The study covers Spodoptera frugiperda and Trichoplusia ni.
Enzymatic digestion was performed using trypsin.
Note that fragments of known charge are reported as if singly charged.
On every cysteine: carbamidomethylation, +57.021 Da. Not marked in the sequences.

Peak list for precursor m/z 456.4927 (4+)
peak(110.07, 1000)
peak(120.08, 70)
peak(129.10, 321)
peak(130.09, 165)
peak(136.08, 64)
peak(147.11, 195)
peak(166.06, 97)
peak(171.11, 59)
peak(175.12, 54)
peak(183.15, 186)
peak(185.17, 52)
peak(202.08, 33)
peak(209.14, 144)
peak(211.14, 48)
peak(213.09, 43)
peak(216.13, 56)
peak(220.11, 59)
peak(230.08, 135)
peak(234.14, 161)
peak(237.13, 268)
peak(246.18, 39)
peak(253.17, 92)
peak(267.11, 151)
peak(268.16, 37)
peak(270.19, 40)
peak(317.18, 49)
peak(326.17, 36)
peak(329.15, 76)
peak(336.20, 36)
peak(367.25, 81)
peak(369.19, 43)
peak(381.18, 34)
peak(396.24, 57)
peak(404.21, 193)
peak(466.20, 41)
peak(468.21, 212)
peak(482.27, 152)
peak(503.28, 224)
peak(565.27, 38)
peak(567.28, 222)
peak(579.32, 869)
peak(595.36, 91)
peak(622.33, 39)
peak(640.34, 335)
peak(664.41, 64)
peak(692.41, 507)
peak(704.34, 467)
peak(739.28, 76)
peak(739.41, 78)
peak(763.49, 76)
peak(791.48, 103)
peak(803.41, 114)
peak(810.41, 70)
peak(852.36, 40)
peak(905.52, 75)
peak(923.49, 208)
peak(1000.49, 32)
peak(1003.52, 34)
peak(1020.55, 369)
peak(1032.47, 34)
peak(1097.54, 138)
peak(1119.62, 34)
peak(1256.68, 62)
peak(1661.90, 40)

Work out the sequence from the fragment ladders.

Neutral precursor mass: 1821.942 Da, from m/z 456.4927 at charge 4+.

y series (read from the C-terminus; start 19.018, water plus a proton):
y1 147.11: +128.09 = K
y2 234.14: +87.03 = S
y3 381.18: +147.04 = M(+15.99)
y4 468.21: +87.03 = S
y5 567.28: +99.07 = V
y6 704.34: +137.06 = H
y7 803.41: +99.07 = V
y9 1032.47: +229.06 = possibly D + N (order not shown)
Delta (MH+ - last y): 790.48 = an unread stretch

The b-ion series, read from the N-terminus, with a start of 1.007 (one proton):
b2 211.14: +210.13 = possibly L/I + P (order not shown)
b3 367.25: +156.11 = R
b5 579.32: +212.07 = possibly D + P (order not shown)
b6 692.41: +113.09 = L/I
b7 791.48: +99.07 = V
b8 905.52: +114.04 = N
b9 1020.55: +115.03 = D
b10 1119.62: +99.07 = V
b11 1256.68: +137.06 = H

These steps get as far as [gap 210.13]R[gap 212.07]LVNDVHVSM[+15.9949]SK, leaving the gaps open. I and L are not distinguished.

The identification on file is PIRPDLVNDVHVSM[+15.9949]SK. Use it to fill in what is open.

PI accounts for the 210.13 gap (calc. 210.137).
PD accounts for the 212.07 gap (calc. 212.080).
Calculated mass 1821.941 Da; observed 1821.942 Da.

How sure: 0.99
Annotation: [(147.11, "y1"), (234.14, "y2"), (381.18, "y3"), (468.21, "y4"), (567.28, "y5"), (704.34, "y6"), (803.41, "y7"), (1032.47, "y9"), (211.14, "b2"), (367.25, "b3"), (579.32, "b5"), (692.41, "b6"), (791.48, "b7"), (396.24, "b7²⁺"), (905.52, "b8"), (1020.55, "b9"), (1119.62, "b10"), (1256.68, "b11"), (129.10, "y1-H2O"), (130.09, "y1-NH3"), (216.13, "y2-H2O"), (317.18, "y3-CH4SO"), (404.21, "y4-CH4SO"), (503.28, "y5-CH4SO"), (640.34, "y6-CH4SO"), (739.41, "y7-CH4SO"), (1661.90, "y15-CH4SO"), (175.12, "b3-H2O²⁺"), (1003.52, "b9-NH3"), (183.15, "a2"), (664.41, "a6"), (763.49, "a7"), (202.08, "internal ND-CO"), (209.14, "internal VH-CO"), (213.09, "internal PD"), (230.08, "internal ND"), (237.13, "internal VH"), (270.19, "internal IR"), (326.17, "internal PDL"), (329.15, "internal VND"), (336.20, "internal VHV"), (369.19, "internal RPD"), (466.20, "internal NDVH"), (482.27, "internal IRPD"), (110.07, "immonium H")]